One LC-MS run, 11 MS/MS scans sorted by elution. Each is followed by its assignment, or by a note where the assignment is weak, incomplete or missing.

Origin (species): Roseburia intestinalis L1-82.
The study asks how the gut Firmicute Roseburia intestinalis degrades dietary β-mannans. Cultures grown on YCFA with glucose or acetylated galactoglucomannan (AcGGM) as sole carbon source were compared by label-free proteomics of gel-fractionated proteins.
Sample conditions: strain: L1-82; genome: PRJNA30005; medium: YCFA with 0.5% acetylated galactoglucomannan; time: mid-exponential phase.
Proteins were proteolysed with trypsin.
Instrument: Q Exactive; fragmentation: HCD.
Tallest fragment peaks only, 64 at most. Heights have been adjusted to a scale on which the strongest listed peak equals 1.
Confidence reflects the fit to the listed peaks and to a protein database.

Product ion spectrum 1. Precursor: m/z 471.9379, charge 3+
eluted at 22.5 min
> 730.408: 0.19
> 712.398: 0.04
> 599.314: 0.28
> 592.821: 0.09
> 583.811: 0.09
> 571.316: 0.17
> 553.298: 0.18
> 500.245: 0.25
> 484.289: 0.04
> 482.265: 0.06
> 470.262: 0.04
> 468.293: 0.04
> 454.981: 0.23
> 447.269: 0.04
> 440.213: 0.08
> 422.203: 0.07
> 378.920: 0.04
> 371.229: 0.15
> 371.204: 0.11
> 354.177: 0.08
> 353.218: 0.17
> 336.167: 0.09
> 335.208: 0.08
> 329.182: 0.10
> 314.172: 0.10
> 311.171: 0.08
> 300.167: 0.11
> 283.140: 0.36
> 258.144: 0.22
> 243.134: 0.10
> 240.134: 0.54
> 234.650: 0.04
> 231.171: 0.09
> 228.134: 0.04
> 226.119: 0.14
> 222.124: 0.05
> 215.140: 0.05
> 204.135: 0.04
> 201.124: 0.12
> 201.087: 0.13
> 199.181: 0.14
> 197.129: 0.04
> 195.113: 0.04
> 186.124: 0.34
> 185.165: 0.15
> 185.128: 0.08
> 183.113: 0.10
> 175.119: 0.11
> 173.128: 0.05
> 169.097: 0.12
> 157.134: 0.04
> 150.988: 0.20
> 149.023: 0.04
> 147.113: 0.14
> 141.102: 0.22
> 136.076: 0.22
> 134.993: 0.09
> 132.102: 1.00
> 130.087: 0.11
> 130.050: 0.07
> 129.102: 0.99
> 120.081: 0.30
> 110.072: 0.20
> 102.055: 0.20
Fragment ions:
- 102.055: a1
- 132.102: y1
- 228.134: internal-LGG
- 231.171: y2
- 240.134: b2-H2O
- 258.144: b2
- 300.167: internal-GGK[Carbamidomethyl]
- 314.172: internal-IEA
- 353.218: b3-H2O
- 371.204: internal-GGK[Carbamidomethyl]A
- 371.229: b3
- 482.265: b4-H2O
- 553.298: b5-H2O
- 583.811: b11-NH3++
- 712.398: y7-H2O
- 730.408: y7
Likeliest peptide: EKIEALGGK[Carbamidomethyl]AEVI (uncertain, 45%) / EKIEALGGKAE[Carbamidomethyl]VI (outside chance, 25%)
Precursor neutral mass: 1412.792 Da

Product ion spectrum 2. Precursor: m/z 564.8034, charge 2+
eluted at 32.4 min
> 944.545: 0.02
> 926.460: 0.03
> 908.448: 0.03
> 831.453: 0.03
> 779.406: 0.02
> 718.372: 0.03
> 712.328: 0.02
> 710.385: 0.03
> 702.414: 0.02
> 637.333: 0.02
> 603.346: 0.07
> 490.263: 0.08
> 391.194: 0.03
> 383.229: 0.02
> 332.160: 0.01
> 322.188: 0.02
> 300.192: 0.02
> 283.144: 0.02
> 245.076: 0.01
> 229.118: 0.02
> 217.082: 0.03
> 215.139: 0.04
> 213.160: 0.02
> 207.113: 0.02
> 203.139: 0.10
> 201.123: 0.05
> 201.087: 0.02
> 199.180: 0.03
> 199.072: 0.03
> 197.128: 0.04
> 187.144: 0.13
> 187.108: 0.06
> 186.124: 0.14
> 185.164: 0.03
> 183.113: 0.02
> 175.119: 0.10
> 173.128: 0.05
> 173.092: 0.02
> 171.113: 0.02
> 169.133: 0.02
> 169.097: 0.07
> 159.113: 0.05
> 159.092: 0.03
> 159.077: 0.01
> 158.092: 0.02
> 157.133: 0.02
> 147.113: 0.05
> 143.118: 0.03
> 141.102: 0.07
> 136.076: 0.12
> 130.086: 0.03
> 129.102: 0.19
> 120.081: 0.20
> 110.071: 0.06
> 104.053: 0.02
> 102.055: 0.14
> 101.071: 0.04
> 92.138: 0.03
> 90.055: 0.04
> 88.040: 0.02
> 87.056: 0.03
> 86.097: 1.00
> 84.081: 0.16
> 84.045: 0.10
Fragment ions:
- 84.045: imm(E-H2O)
- 86.097: imm(L/I)
- 90.055: y1
- 102.055: imm(E)
- 120.081: imm(F)
- 136.076: imm(Y)
- 187.144: a2
- 197.128: b2-H2O
- 199.072: internal-SE-H2O
- 203.139: y2
- 215.139: b2
- 217.082: internal-SE
- 383.229: b3-NH3
- 710.385: b5
- 779.406: b6-H2O
- 908.448: b7-H2O
- 926.460: b7
Likeliest peptide: TIK[Carbamidomethyl]YFSELA (uncertain, 40%) / [Carbamidomethyl]-TIKYFSELA (outside chance, 10%)
Precursor neutral mass: 1127.592 Da

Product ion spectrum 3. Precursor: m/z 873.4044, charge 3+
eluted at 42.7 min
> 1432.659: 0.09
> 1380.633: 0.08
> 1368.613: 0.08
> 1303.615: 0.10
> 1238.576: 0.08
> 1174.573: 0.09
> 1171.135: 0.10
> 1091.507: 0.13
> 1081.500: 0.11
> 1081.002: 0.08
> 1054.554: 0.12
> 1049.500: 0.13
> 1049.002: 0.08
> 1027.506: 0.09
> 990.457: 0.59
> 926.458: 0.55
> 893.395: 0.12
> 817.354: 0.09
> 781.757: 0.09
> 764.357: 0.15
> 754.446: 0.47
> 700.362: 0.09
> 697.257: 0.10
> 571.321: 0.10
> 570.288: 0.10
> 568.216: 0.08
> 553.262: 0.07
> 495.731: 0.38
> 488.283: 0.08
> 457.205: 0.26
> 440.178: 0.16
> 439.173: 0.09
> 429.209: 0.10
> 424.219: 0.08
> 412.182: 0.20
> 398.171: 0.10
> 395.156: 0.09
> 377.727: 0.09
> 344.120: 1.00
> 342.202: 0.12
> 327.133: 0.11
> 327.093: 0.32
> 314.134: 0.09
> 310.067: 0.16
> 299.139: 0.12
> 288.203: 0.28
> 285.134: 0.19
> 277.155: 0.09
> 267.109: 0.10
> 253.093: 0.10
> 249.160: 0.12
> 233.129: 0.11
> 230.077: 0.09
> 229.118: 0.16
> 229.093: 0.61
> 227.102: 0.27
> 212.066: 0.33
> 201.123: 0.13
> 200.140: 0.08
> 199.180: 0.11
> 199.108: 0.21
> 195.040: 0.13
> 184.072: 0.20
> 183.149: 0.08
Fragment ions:
- 199.108: internal-TP
- 201.123: internal-DI-CO
- 212.066: b2-NH3
- 227.102: internal-PE
- 229.093: b2
- 229.118: internal-DI
- 230.077: internal-ND
- 253.093: internal-DH
- 267.109: internal-HE
- 288.203: y2
- 327.093: b3-NH3
- 342.202: internal-DIL
- 344.120: b3
- 429.209: a4
- 439.173: internal-WDH
- 440.178: b4-NH3
- 457.205: b4
- 488.283: y4
- 495.731: y8++
- 553.262: b5-NH3
- 568.216: internal-WDHE
- 570.288: b5
- 571.321: y5-CH4SO
- 700.362: y6-CH4SO
- 764.357: y6
- 817.354: y13++
- 893.395: y7
- 926.458: y8-CH4SO
- 990.457: y8
- 1027.506: y9-CH4SO
- 1049.002: y17-CH4SO++
- 1049.500: y17-CH4SO++ M+1
- 1081.002: y17++
- 1081.500: y17++ M+1
- 1091.507: y9
- 1174.573: y10-CH4SO
- 1238.576: y10
- 1303.615: y11-CH4SO
- 1432.659: y12-CH4SO
Likeliest peptide: NNDILIWDHEEFTPEEM[Oxidation]AEIR at M+1 (secure, 99%)
Elemental formula: C114H169N29O40S; Matched intensity: 71%; Precursor neutral mass: 2617.191 Da (M+1 peak)

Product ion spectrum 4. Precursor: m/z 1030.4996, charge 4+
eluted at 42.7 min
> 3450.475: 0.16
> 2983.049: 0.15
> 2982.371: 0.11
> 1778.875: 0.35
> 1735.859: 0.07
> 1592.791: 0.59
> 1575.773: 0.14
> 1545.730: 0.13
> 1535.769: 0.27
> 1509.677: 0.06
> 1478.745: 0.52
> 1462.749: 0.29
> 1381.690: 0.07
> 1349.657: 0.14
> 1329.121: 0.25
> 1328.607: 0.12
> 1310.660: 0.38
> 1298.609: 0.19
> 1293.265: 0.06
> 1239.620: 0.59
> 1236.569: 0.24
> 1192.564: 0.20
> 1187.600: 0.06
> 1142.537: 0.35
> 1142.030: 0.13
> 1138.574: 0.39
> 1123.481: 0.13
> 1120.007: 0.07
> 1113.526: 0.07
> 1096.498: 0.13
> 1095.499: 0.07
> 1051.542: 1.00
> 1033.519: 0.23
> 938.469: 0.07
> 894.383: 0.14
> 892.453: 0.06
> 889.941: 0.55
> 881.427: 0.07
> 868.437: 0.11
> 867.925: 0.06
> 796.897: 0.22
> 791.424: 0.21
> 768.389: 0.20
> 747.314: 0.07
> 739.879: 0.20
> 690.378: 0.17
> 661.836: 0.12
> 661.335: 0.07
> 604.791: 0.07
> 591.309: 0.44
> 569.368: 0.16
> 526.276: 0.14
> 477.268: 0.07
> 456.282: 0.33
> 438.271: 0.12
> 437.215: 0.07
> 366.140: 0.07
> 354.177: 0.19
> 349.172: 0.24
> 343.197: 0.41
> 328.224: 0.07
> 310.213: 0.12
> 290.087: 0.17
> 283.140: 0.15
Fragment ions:
- 283.140: internal-GGPA
- 310.213: b3-H2O
- 328.224: b3
- 343.197: internal-ITQ
- 349.172: y3
- 438.271: b4-H2O
- 456.282: b4
- 477.268: y4
- 526.276: y9++
- 569.368: b5
- 591.309: y5
- 690.378: y6
- 739.879: y14++
- 768.389: y15++
- 791.424: y7
- 796.897: y16++
- 867.925: b15++
- 881.427: y17-NH3++
- 889.941: y17++
- 1033.519: y20++
- 1051.542: y9
- 1113.526: y21++
- 1138.574: y10
- 1142.030: y22++
- 1142.537: y22++ M+1
- 1192.564: y23++
- 1239.620: y11
- 1310.660: y12
- 1328.607: y26++
- 1349.657: b11
- 1381.690: y13
- 1462.749: b12
- 1478.745: y14
- 1535.769: y15
- 1575.773: y16-NH3
- 1592.791: y16
- 1778.875: y17
Likeliest peptide: LITQLFGEHM[Oxidation]YISNATGC[Carbamidomethyl]SSIWGGPAATSPYTVNKDSK at M+1 (probable, 90%) / LITQLFGEHM[Oxidation]YISN[Deamidated]ATGC[Carbamidomethyl]SSIWGGPAATSPYTVNKDSK (outside chance, 5%)
Elemental formula: C181H277N47O59S2; Matched intensity: 76%; Precursor neutral mass: 4117.969 Da (M+1 peak)

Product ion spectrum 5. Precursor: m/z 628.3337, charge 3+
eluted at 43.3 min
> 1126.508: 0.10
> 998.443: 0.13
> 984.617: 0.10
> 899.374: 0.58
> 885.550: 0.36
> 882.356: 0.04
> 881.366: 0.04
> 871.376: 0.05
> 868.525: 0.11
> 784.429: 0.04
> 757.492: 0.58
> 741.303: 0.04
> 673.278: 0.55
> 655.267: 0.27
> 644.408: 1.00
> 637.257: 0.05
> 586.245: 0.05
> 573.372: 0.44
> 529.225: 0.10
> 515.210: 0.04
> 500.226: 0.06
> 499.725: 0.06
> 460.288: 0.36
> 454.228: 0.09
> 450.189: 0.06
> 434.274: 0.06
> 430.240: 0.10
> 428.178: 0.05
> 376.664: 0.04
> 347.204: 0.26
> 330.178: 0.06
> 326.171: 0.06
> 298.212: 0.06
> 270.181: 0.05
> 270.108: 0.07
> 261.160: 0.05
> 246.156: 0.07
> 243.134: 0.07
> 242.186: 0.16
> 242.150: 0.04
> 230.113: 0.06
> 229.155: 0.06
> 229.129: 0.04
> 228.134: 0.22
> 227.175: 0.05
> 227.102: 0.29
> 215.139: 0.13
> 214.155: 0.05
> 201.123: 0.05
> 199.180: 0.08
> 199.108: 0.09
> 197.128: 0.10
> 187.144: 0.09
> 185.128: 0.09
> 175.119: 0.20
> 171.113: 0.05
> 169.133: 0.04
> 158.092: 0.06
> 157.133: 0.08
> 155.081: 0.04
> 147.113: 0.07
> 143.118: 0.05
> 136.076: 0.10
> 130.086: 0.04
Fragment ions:
- 155.081: internal-PG
- 157.133: internal-IA-CO
- 158.092: y1-NH3
- 175.119: y1
- 185.128: internal-IA
- 187.144: internal-LT-CO
- 197.128: internal-LT-H2O
- 199.108: internal-PE-CO
- 199.180: internal-IL-CO
- 214.155: internal-QI-CO
- 215.139: internal-LT
- 227.102: internal-PE
- 227.175: internal-IL
- 228.134: a2
- 229.129: y2-NH3
- 242.150: internal-QI
- 246.156: y2
- 270.108: internal-PGD
- 298.212: internal-IAI
- 326.171: internal-PEV
- 330.178: y3-NH3
- 347.204: y3
- 428.178: b4
- 434.274: y8-H2O++
- 454.228: internal-PEVQ
- 460.288: y4
- 515.210: internal-PGDTGS
- 529.225: b5
- 573.372: y5
- 586.245: b6
- 644.408: y6
- 655.267: b7-H2O
- 673.278: b7
- 757.492: y7
- 868.525: y8-NH3
- 871.376: a9
- 881.366: b9-H2O
- 885.550: y8
- 899.374: b9
- 984.617: y9
- 998.443: b10
- 1126.508: b11
Likeliest peptide: [Carbamidomethyl]-TPGDTGSPEVQIAILTAR (uncertain, 50%) / TPGD[Carbamidomethyl]TGSPEVQIAILTAR (outside chance, 15%)
Precursor neutral mass: 1881.979 Da

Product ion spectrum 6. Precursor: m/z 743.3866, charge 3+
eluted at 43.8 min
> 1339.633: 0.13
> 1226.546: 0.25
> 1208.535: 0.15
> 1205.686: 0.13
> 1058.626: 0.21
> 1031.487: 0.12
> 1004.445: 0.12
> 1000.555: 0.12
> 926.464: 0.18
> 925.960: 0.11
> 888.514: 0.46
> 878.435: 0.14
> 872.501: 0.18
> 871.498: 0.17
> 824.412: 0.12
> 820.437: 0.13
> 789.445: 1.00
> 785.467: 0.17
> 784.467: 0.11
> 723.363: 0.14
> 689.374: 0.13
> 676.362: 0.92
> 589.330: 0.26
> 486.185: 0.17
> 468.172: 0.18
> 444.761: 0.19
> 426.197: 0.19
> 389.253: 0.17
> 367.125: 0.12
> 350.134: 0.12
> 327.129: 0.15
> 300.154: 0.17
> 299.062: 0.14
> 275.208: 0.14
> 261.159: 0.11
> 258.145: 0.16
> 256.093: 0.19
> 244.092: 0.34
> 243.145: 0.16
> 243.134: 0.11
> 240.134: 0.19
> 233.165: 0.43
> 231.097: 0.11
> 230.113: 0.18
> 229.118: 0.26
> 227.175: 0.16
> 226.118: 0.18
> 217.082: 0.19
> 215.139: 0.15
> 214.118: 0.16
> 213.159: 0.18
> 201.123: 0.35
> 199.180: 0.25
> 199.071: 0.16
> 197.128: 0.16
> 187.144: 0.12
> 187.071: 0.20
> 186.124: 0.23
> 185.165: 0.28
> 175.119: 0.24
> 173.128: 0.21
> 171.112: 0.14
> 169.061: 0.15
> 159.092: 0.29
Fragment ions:
- 159.092: imm(W)
- 169.061: b2-H2O
- 171.112: internal-GI
- 173.128: internal-LS-CO
- 185.165: internal-IV-CO
- 186.124: internal-GK
- 187.071: b2
- 199.071: internal-SE-H2O
- 201.123: internal-LS
- 213.159: internal-IV
- 217.082: internal-SE
- 231.097: internal-ET
- 243.145: internal-NK
- 244.092: internal-EN
- 256.093: b3-H2O
- 275.208: y2
- 389.253: y3
- 444.761: y8++
- 486.185: b5-H2O
- 589.330: y5
- 676.362: y6
- 789.445: y7
- 888.514: y8
- 1004.445: b9-H2O
- 1058.626: y10
- 1205.686: y11
- 1208.535: b11-H2O
- 1226.546: b11
- 1339.633: b12
Likeliest peptide: EGSETFGKWFGIVLSAENKK at M+1 (secure, 99%)
Elemental formula: C102H155N25O31; Matched intensity: 57%; Precursor neutral mass: 2227.138 Da (M+1 peak)

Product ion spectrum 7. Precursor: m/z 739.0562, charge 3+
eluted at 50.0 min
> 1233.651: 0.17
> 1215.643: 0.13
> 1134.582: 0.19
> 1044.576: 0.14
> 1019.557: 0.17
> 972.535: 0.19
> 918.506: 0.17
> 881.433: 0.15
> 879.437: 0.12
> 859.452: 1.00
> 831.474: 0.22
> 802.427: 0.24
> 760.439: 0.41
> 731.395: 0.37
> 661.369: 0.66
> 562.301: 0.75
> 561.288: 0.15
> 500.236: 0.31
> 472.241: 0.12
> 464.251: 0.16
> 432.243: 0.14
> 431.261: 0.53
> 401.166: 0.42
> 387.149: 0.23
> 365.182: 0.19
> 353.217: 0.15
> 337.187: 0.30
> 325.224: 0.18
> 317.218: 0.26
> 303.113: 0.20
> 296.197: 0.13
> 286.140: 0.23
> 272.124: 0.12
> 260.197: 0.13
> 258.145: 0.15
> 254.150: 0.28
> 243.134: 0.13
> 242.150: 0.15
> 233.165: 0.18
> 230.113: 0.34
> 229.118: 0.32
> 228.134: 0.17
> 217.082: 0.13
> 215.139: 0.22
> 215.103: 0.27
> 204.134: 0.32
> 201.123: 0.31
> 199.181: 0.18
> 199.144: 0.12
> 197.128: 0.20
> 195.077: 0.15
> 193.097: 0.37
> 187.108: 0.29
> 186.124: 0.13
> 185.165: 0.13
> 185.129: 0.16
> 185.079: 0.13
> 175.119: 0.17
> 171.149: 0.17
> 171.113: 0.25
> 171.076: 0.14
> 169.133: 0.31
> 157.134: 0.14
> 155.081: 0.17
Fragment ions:
- 254.150: internal-GPV
- 258.145: a3
- 260.197: y2
- 286.140: b3
- 296.197: internal-PVV
- 303.113: internal-MGN
- 353.217: internal-GPVV
- 401.166: b4
- 431.261: y4
- 472.241: a5
- 500.236: b5
- 562.301: y5
- 661.369: y6
- 760.439: y7
- 831.474: y8
- 881.433: b9
- 918.506: y9
- 1019.557: y10
- 1134.582: y11
- 1215.643: y12-H2O
- 1233.651: y12
Likeliest peptide: GDIDVQGPVVVDTSAVVMGNIK at M+2 (secure, 98%)
Elemental formula: C95H161N25O33S; Matched intensity: 37%; Precursor neutral mass: 2214.147 Da (M+2 peak)

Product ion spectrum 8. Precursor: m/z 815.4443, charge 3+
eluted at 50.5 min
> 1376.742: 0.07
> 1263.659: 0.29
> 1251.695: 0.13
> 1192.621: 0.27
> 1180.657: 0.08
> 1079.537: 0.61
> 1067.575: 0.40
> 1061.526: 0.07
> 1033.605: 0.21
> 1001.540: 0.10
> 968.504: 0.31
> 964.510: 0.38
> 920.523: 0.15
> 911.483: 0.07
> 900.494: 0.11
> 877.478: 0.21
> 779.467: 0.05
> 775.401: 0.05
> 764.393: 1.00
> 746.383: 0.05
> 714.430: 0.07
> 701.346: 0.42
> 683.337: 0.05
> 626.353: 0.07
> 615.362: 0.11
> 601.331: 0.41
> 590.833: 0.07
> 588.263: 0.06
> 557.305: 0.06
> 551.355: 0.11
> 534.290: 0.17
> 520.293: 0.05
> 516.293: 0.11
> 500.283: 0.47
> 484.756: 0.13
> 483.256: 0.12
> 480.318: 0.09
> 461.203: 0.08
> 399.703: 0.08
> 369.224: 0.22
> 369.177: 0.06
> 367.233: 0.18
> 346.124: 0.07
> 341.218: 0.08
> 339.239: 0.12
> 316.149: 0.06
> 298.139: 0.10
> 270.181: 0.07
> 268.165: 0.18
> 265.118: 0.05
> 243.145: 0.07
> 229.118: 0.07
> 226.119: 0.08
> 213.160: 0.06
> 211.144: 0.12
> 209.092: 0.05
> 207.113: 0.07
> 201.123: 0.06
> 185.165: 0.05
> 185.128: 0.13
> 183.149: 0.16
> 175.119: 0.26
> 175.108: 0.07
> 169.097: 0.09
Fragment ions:
- 175.119: y1
- 183.149: internal-IP-CO
- 185.128: internal-IA
- 185.165: internal-VI-CO
- 201.123: internal-SI
- 211.144: internal-IP
- 213.160: internal-VI
- 226.119: b2-NH3
- 229.118: internal-DI
- 243.145: b2
- 265.118: internal-YT
- 268.165: internal-PIG
- 270.181: internal-IGV
- 298.139: internal-IDS-H2O
- 316.149: internal-IDS
- 341.218: internal-GVIA
- 346.124: internal-TED
- 367.233: internal-PIGV
- 399.703: b7++
- 480.318: internal-PIGVI
- 483.256: y4-NH3
- 484.756: b9++
- 500.283: y4
- 534.290: b10++
- 551.355: internal-PIGVIA
- 588.263: b5
- 590.833: b11++
- 601.331: y5
- 626.353: b12++
- 683.337: b6-H2O
- 701.346: b6
- 746.383: y6-H2O
- 764.393: y6
- 877.478: y7
- 911.483: b8
- 964.510: y8
- 968.504: b9
- 1061.526: y9-H2O
- 1067.575: b10
- 1079.537: y9
- 1180.657: b11
- 1192.621: y10
- 1251.695: b12
- 1263.659: y11
- 1376.742: y12
Likeliest peptide: NKTEDIPIGVIAIDSIYTPVER at M+1 (secure, 99%)
Elemental formula: C109H179N27O36; Matched intensity: 81%; Precursor neutral mass: 2443.311 Da (M+1 peak)

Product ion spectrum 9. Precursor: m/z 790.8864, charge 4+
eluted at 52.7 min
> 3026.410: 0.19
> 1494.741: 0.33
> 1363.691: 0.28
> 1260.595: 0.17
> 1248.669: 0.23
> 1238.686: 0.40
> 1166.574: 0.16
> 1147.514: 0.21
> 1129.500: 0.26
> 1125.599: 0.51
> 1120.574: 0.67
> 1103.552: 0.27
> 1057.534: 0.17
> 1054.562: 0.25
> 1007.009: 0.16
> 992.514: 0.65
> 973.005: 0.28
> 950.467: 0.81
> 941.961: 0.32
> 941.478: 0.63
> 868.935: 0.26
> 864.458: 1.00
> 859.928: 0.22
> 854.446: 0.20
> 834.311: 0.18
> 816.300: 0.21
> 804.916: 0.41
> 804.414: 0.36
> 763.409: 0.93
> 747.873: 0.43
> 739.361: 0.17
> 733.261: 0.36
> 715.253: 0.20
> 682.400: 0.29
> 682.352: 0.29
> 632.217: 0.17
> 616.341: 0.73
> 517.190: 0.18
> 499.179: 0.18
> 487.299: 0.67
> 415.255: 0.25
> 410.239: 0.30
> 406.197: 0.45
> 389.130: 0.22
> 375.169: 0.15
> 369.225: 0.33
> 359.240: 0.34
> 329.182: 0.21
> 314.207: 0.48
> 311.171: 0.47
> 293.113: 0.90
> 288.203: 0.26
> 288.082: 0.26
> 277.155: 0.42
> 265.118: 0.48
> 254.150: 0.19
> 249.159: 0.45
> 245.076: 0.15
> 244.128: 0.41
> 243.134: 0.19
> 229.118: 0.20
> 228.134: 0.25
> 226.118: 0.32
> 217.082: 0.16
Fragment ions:
- 217.082: internal-TN[Deamidated]
- 243.134: internal-EL
- 244.128: internal-DK
- 249.159: internal-IY-CO
- 265.118: internal-YE-CO
- 277.155: internal-IY
- 288.082: internal-N[Deamidated]GD
- 288.203: y2
- 293.113: internal-YE
- 314.207: b3
- 359.240: y3
- 375.169: internal-MDK
- 389.130: internal-TN[Deamidated]GD
- 406.197: internal-IYE
- 415.255: b4
- 487.299: y4
- 616.341: y5
- 682.352: y11++
- 739.361: y12-NH3++
- 747.873: y12++
- 763.409: y6
- 804.414: y13++
- 804.916: y13++ M+1
- 859.928: y14-H2O++
- 864.458: y7
- 868.935: y14++
- 941.961: y15-NH3++
- 950.467: y15++
- 992.514: y8
- 1007.009: y16++
- 1057.534: y17++
- 1103.552: y9-NH3
- 1120.574: y9
- 1129.500: b11-H2O
- 1147.514: b11
- 1248.669: y10
- 1260.595: b12
- 1363.691: y11
- 1494.741: y12
Likeliest peptide: TIVTN[Deamidated]GDQTDTIYELMDKQQTFEQALR at M+1 (probable, 85%) / TIVTNGDQ[Deamidated]TDTIYELMDKQQTFEQALR at M+1 (outside chance, 5%)
Elemental formula: C135H215N35O50S; Matched intensity: 69%; Precursor neutral mass: 3159.516 Da (M+1 peak)

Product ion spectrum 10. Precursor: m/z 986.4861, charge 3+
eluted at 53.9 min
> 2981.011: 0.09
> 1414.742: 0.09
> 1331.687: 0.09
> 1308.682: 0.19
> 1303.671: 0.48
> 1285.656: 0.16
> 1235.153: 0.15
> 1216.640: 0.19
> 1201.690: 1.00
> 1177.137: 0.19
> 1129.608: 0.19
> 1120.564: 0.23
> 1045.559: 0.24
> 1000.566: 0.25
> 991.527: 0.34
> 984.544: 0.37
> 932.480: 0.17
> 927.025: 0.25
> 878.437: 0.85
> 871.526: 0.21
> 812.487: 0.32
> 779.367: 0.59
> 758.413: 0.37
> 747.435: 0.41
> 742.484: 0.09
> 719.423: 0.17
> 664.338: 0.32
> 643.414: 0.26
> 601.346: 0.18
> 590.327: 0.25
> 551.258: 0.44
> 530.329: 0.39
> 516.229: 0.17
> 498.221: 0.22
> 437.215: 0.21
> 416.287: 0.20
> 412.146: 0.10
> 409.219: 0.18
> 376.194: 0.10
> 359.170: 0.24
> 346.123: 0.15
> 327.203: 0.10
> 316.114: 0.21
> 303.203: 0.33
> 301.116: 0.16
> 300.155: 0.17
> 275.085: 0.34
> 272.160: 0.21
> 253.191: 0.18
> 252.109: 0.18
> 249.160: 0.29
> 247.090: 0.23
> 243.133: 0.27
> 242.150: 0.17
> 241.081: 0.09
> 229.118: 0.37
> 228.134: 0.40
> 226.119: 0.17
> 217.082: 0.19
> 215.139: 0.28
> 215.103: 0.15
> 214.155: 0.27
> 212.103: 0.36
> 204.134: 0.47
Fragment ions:
- 204.134: y2
- 272.160: b3
- 300.155: internal-IAD
- 303.203: y3
- 316.114: internal-ADE
- 327.203: internal-VIN
- 346.123: internal-SEE
- 416.287: y4
- 498.221: b5-H2O
- 516.229: b5
- 530.329: y5
- 643.414: y6
- 742.484: y7
- 871.526: y8
- 1000.566: y9
- 1129.608: y10
- 1216.640: y11
- 1303.671: y12
Likeliest peptide: SIADEIGM[Oxidation]DKSEFTLSSEEEVINLVGK at M+1 (secure, 99%)
Elemental formula: C126H206N30O49S; Matched intensity: 26%; Precursor neutral mass: 2956.436 Da (M+1 peak)

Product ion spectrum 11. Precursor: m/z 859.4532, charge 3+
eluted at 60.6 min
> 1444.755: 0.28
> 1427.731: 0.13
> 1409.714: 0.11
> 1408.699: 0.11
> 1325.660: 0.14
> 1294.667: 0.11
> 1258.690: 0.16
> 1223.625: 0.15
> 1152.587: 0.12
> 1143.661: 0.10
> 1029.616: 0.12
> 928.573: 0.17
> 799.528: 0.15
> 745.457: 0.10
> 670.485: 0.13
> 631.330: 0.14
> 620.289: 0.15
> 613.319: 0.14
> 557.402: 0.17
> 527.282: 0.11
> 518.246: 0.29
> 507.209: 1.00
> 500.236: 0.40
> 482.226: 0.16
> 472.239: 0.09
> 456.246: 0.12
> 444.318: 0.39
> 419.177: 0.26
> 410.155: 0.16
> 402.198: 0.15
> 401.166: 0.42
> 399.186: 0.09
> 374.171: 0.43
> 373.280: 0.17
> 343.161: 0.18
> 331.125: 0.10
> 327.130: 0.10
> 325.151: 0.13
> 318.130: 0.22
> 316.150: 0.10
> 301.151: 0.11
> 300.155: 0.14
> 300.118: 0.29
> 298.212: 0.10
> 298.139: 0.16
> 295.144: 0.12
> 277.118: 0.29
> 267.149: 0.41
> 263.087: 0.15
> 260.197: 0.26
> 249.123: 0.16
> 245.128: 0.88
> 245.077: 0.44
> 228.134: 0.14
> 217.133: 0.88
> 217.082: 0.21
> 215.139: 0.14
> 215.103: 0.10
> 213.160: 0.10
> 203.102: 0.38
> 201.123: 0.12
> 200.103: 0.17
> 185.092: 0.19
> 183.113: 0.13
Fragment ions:
- 185.092: b2-H2O
- 203.102: b2
- 260.197: y2
- 298.139: internal-DTV-H2O
- 298.212: internal-LIA
- 300.118: b3-H2O
- 301.151: internal-TAQ
- 316.150: internal-DTV
- 318.130: b3
- 331.125: internal-DNT
- 343.161: internal-QVD
- 373.280: y3
- 401.166: b4-H2O
- 402.198: internal-TTAQ
- 419.177: b4
- 444.318: y4
- 500.236: b5-H2O
- 518.246: b5
- 557.402: y5
- 613.319: b6-H2O
- 631.330: b6
- 670.485: y6
- 799.528: y7
- 928.573: y8
- 1029.616: y9
- 1143.661: y10
- 1258.690: y11
- 1427.731: y13-NH3
- 1444.755: y13
Likeliest peptide: TTDTVITTAQVDADNTEELIALIK at M+1 (secure, 98%)
Elemental formula: C110H187N27O43; Matched intensity: 43%; Precursor neutral mass: 2575.338 Da (M+1 peak)